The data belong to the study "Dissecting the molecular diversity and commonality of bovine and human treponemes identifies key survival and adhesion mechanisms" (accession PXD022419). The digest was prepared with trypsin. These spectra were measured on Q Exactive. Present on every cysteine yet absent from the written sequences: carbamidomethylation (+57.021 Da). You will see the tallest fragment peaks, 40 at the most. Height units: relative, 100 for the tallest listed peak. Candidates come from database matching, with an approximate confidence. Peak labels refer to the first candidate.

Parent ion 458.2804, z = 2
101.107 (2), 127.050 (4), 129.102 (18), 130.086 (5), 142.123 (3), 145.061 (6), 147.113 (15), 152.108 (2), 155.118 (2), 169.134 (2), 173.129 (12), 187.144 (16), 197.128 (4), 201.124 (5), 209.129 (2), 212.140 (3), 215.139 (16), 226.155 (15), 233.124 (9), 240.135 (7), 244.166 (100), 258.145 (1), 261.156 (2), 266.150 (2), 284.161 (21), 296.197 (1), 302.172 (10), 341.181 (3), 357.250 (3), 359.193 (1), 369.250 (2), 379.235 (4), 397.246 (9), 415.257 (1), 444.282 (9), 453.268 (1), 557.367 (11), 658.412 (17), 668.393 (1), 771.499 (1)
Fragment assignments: y1 = 147.113, y2 = 244.166, y3 = 357.250, y4 = 444.282, y5 = 557.367, y6 = 658.412, y7 = 771.499, b2 = 145.061, b3 = 258.145, b4 = 359.193, y1-H2O = 129.102, y1-NH3 = 130.086, y2-H2O = 226.155, b2-H2O = 127.050, b3-H2O = 240.135, b4-H2O = 341.181, SL-CO internal = 173.129, LT-CO internal = 187.144, LT-H2O internal = 197.128, SL internal = 201.124, LT internal = 215.139, SLT-H2O internal = 284.161, SLT internal = 302.172, SLTL internal = 415.257, imm. K = 101.107
Call: GSLTLSIPK - confident, 99%
Monoisotopic mass: 914.5437 Da | Mass error: +2.8 ppm | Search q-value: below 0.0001 | Neutral mass: 914.546 Da